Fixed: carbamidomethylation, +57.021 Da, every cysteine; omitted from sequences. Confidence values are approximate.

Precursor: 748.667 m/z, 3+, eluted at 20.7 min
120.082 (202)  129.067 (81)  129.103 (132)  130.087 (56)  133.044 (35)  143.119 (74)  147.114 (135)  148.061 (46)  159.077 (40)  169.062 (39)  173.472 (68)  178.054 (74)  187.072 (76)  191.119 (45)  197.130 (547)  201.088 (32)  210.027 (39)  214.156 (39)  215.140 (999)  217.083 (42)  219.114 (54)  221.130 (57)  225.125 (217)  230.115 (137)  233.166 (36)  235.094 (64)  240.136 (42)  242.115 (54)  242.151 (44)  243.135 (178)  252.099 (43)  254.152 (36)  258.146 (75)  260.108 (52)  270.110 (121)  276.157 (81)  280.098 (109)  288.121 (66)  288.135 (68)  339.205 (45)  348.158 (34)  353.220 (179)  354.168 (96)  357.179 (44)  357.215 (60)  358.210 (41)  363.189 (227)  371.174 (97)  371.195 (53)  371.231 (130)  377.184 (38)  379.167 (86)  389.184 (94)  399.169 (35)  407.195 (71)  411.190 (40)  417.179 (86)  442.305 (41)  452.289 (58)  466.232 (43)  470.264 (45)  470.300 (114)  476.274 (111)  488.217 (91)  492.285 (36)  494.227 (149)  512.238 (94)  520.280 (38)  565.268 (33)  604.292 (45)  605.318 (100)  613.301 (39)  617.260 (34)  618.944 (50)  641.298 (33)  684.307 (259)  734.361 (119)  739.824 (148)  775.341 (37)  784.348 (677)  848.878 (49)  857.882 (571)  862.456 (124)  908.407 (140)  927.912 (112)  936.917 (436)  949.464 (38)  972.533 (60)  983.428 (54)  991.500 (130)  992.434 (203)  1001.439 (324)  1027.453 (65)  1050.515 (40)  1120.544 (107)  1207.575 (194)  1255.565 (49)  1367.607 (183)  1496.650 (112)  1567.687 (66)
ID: EIEGTFAECSEEKEELSEK
Match probability: 0.99
Close rivals: none in contention
Modifications: only the fixed ones | Chemical formula: C93H146N22O40S | Share of listed intensity explained: 66% | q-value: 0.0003 | Protein: Exonuclease SbcC (KsCSTR_07100, Q1PZM2) | Residues: 73-91
Annotation:
120.082 immonium F
129.103 y1-18
130.087 y1-17
133.044 immonium C(cam)
147.114 y1
159.077 int. GT
169.062 int. EG-18
187.072 int. EG
191.119 int. FA-28
201.088 int. AE
215.140 a2
217.083 int. SE
219.114 int. FA
225.125 b2-18
243.135 b2
258.146 y2-18
270.110 int. EGT-18
276.157 y2
288.121 int. EGT
348.158 int. FAE
354.168 b3-18
363.189 y3
377.184 int. GTFA
411.190 b4-18
476.274 y4
512.238 b5-18
604.292 y10^2
605.318 y5
684.307 y11^2
734.361 y6
739.824 y12-18^2
775.341 y13-18^2
784.348 y13^2
848.878 y14-18^2
857.882 y14^2
862.456 y7
908.407 y15^2
927.912 y16-18^2
936.917 y16^2
991.500 y8
992.434 y17-18^2
1001.439 y17^2
1120.544 y9
1207.575 y10
1367.607 y11
1496.650 y12
1567.687 y13

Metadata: The sample is from Candidatus Kuenenia stuttgartensis. Experimental condition: run type: fraction series; strain: CSTR1; material: cell extract; extract: size exclusion fraction F3 (0.5 mL); fraction: F3. Digestion protease: trypsin. Acquired on Orbitrap Fusion with HCD.